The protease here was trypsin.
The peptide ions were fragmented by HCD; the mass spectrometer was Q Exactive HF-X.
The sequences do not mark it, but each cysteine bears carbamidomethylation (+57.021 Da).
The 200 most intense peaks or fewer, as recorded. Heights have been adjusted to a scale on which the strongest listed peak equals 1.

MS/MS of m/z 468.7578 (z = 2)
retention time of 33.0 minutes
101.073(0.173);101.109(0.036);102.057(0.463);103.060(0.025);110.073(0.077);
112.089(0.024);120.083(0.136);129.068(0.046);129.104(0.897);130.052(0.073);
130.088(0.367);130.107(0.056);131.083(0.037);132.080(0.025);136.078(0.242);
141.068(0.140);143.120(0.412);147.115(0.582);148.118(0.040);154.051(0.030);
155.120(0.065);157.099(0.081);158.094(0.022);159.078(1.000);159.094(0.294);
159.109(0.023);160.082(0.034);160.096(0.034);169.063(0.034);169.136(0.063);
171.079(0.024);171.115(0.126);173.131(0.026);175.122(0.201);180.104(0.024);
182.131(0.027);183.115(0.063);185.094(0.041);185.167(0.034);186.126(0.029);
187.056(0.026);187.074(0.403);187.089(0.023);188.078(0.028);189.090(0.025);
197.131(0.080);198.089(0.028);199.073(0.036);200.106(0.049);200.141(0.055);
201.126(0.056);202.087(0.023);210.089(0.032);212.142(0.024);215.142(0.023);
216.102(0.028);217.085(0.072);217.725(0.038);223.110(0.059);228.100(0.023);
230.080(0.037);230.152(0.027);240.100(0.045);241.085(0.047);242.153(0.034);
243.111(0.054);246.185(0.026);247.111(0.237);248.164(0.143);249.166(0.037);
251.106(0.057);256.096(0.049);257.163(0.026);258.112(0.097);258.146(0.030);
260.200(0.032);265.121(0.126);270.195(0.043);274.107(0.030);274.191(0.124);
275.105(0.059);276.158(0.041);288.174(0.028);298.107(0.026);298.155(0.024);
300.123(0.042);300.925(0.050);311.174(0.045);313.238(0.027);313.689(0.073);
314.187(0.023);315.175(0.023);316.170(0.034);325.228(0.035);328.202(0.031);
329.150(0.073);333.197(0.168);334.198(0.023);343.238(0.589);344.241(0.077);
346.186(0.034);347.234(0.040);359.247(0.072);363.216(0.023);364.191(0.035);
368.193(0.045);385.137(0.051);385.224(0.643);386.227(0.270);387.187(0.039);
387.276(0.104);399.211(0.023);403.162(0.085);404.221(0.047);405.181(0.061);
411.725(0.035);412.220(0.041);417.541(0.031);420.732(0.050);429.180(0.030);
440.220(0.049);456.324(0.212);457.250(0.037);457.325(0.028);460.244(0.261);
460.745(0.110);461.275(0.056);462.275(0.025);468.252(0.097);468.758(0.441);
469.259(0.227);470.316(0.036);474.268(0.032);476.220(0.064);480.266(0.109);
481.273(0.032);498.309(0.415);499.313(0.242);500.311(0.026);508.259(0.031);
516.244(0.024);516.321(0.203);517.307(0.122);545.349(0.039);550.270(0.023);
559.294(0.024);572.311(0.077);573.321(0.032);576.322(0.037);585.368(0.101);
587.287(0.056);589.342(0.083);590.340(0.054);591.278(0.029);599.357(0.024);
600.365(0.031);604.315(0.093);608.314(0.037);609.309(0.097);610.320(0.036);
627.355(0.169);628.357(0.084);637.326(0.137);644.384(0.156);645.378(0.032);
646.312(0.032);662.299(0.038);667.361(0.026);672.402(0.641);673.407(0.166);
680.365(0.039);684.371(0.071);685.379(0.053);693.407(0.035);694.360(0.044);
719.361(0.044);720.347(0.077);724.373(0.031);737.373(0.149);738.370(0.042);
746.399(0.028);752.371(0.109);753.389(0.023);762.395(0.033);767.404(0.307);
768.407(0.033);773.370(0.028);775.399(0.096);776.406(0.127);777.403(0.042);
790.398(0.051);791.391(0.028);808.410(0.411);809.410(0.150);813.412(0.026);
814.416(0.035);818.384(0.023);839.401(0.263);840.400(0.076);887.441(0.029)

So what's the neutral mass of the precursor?
935.501 Da, i.e. (m/z − 1.00728) × 2.

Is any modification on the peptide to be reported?
No, none.

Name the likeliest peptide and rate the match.
KAQEFWK (prob. 0.99)

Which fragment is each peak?
Q immonium	101.073
a1	101.109
E immonium	102.057
E immonium isotope	103.060
F immonium	120.083
y1-H2O	129.104
y1-NH3	130.088
y1-H2O isotope	130.107
y1	147.115
y1 isotope	148.118
W immonium	159.094
W immonium isotope	160.096
b2-H2O	182.131
b2-NH3	183.115
b2	200.141
b3-NH3	311.174
y2-NH3	316.170
b3	328.202
internal-AQE	329.150
y2	333.197
y2 isotope	334.198
b6-NH3++	387.187
internal-QEF	405.181
b4-NH3	440.220
b4	457.250
precursor-NH3++	460.244
precursor-NH3++ isotope	460.745
precursor++	468.758
precursor++ isotope	469.259
internal-AQEF	476.220
y3	480.266
y3 isotope	481.273
a5	576.322
b5-NH3	587.287
b5	604.315
y4	609.309
y5-H2O	719.361
y5-NH3	720.347
y5	737.373
y5 isotope	738.370
b6-NH3	773.370
b6	790.398
y6-NH3	791.391
y6	808.410
y6 isotope	809.410
Further peaks fit a co-eluting peptide: RIDIEGEQNVTK (3+, m/z 467.92): y2 248.164, b2 270.195, y3 347.234, b3 385.224, y4 461.275, b4 498.309, b5 627.355, b6 684.371, y7 775.399